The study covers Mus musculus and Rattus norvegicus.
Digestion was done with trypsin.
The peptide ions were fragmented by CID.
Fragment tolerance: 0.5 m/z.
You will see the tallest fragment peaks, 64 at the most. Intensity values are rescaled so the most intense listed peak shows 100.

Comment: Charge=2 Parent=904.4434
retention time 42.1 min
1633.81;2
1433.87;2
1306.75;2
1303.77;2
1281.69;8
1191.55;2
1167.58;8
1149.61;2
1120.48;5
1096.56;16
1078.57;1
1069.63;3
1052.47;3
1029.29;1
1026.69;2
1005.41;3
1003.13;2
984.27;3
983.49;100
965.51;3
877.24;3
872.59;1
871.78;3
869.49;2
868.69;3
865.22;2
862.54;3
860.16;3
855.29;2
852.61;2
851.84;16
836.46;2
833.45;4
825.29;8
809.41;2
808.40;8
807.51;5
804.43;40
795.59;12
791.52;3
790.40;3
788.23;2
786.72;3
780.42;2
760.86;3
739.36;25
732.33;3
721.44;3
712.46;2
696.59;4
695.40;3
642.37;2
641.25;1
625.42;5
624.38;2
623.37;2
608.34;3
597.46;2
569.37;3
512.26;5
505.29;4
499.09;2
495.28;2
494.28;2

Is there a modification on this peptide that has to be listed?
No reportable modification.

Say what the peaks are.
y5 = 505.29, y7 +PH = 739.36, y9 +PF = 983.49, y10 +L = 1096.56, y11 +A = 1167.58, y12 +N = 1281.69, y15^2+ +PTQ = 804.43, b7 = 712.46, b8 +L = 825.29, b10 +PF = 1069.63, b12 +PH = 1303.77, b16 = 1633.81, y7-H2O = 721.44, y9-H2O = 965.51, y10-H2O = 1078.57, y15-H2O^2+ = 795.59, b7-NH3 = 695.40, b8-H2O = 807.51, b8-NH3 = 808.40, b10-NH3 = 1052.47, b8-NH3 M+1 = 809.41

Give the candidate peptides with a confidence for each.
  AEPTQNALPFPHSAGDR 0.99

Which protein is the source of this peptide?
Homer protein homolog 1 (Homer1, Q9Z2Y3, Mus musculus), residues 164 to 180.

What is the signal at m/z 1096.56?
The ion at m/z 1096.56 is y10, corresponding to the last 10 residues (LPFPHSAGDR), charge 1+.

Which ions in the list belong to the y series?
y5, y7, y9, y10, y11, y12 and y15.